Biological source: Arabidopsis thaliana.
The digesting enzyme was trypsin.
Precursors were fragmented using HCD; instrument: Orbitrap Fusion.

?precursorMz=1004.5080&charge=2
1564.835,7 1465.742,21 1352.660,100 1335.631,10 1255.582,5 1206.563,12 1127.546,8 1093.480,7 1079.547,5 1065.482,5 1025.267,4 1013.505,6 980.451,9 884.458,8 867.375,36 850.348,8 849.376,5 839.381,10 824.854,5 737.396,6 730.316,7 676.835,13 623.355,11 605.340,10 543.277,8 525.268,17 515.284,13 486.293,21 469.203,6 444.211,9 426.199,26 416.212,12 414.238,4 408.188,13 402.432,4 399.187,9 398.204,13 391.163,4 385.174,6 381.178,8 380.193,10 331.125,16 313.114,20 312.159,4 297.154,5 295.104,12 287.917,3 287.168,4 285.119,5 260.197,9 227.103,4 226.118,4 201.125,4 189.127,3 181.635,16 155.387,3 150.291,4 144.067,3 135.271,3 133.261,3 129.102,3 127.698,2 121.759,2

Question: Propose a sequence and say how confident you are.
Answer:
1) EGGSIVLPQNEFNHPELK 0.99

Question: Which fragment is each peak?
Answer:
- y1-H2O, 129.102
- int(SI), 201.125
- int(PQ), 226.118
- int(PE), 227.103
- y2, 260.197
- b4-H2O, 313.114
- b4, 331.125
- int(NEF), 391.163
- a5, 416.212
- b5-H2O, 426.199
- b5, 444.211
- int(PQNE), 469.203
- y4, 486.293
- a6, 515.284
- b6-H2O, 525.268
- b6, 543.277
- y5-H2O, 605.340
- y5, 623.355
- y11++, 676.835
- int(PQNEFN), 730.316
- y6, 737.396
- y7, 884.458
- y8, 1013.505
- y9, 1127.546
- y11-NH3, 1335.631
- y11, 1352.660
- y12, 1465.742
- y13, 1564.835

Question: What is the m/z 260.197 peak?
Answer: It is y2 at m/z 260.197: the last 2 residues (LK), charge 1+.

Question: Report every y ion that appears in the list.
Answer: y2, y4, y5, y6, y7, y8, y9, y11, y12 and y13.

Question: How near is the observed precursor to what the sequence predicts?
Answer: The theoretical m/z is 1004.5104, which gives an error of -2.3 ppm.

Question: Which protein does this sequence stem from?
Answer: Eukaryotic translation initiation factor 3 subunit K (TIF3K1, Q9SZA3), residues 189 to 206; it is shared, with other genes numbering 4.